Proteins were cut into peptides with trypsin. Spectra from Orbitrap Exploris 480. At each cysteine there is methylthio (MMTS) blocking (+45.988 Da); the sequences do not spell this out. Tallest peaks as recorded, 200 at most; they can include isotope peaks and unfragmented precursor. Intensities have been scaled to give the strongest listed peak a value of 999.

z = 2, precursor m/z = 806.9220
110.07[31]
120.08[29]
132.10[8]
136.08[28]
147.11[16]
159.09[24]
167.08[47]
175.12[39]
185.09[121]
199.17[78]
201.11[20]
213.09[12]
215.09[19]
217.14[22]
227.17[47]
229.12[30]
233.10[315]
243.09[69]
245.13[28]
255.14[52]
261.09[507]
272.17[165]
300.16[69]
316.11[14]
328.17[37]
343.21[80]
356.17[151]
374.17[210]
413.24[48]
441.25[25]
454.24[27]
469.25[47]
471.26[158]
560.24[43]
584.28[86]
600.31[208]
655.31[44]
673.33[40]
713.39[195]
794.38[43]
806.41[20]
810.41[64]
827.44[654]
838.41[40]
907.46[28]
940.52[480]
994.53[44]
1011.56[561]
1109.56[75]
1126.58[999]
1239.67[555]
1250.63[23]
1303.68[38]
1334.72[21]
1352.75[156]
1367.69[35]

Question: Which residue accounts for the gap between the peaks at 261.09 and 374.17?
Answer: The two peaks differ by 113.08; this matches leucine or isoleucine (L/I), residue mass 113.08.

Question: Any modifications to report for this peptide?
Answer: None to report.

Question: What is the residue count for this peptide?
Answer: Residues: 14.

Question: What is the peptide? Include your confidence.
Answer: {"EMLLDALNLEQAPR": "99%"}

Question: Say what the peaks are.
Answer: y1 (175.12), internal ML-CO (217.14), internal LL (227.17), internal LD (229.12), a2 (233.10), internal ML (245.13), y2-NH3 (255.14), b2 (261.09), y2 (272.17), internal LDA (300.16), y3 (343.21), b3 (374.17), internal LLDA (413.24), y4-NH3 (454.24), b4-H2O (469.25), b5-H2O (584.28), y5 (600.31), b6-H2O (655.31), b6 (673.33), y6 (713.39), y7-NH3 (810.41), y7 (827.44), y8 (940.52), y9-NH3 (994.53), y9 (1011.56), y10-NH3 (1109.56), y10 (1126.58), y11 (1239.67), y12 (1352.75)

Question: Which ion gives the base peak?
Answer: m/z 1126.58 is labelled y10, which refers to the last 10 residues (DALNLEQAPR), charge 1+.

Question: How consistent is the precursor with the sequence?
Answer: That is an error of +0.3 ppm, since the calculated m/z is 806.9218.